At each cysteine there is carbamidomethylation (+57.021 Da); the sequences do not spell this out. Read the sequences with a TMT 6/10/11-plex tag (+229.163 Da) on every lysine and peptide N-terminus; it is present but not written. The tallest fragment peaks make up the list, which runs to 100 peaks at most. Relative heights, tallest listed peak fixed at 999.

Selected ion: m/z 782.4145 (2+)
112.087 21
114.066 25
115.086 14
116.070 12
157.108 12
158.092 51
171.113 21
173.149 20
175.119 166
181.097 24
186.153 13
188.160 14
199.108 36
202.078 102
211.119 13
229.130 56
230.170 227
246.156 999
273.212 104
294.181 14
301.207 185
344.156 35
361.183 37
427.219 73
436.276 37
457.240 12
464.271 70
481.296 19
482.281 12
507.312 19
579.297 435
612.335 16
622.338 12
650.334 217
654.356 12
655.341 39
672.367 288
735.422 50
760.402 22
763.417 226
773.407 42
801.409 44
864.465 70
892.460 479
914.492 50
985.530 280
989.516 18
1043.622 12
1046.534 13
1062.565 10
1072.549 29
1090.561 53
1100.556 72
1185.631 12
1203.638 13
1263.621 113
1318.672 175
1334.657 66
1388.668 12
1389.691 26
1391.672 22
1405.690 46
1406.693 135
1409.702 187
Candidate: AYDALEPTIDAR
Conf.: very high, 99%
Calculated monoisotopic mass: 1562.8143 Da | Error: +0.1 ppm | Intensity explained: 85% | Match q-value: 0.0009 | Precursor neutral mass: 1562.814 Da | Specificity: one end was not made by the enzyme | Order not fixed by the main ion series: none
Identified fragments: 175.119 [y1]; 246.156 [y2]; 361.183 [y3]; 672.367 [y6]; 801.409 [y7]; 914.492 [y8]; 985.530 [y9]; 1100.556 [y10]; 1263.621 [y11]; 301.207 [b1]; 464.271 [b2]; 579.297 [b3]; 650.334 [b4]; 763.417 [b5]; 892.460 [b6]; 989.516 [b7]; 1090.561 [b8]; 1203.638 [b9]; 1318.672 [b10]; 157.108 [y1-H2O]; 158.092 [y1-NH3]; 229.130 [y2-NH3]; 344.156 [y3-NH3]; 457.240 [y4-NH3]; 654.356 [y6-H2O]; 655.341 [y6-NH3]; 1072.549 [b8-H2O]; 1185.631 [b9-H2O]; 273.212 [a1]; 436.276 [a2]; 622.338 [a4]; 735.422 [a5]; 864.465 [a6]; 1062.565 [a8]; 773.407 [prec-H2O^2]; 171.113 [PT-CO internal]; 181.097 [PT-H2O internal]; 199.108 [PT internal]; 427.219 [PTID internal]; 112.087 [imm R-NH3]; 230.170 [cleaved tag]

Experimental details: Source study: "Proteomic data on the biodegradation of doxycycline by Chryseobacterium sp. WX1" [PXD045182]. Taxonomy: Chryseobacterium sp. P567. Sample details: strain: WX1; material: cells; time: 24 h; medium: doxycycline degradation medium. Peptides were generated by digestion with trypsin. Spectra were acquired by HCD fragmentation; the instrument was Orbitrap Exploris 480.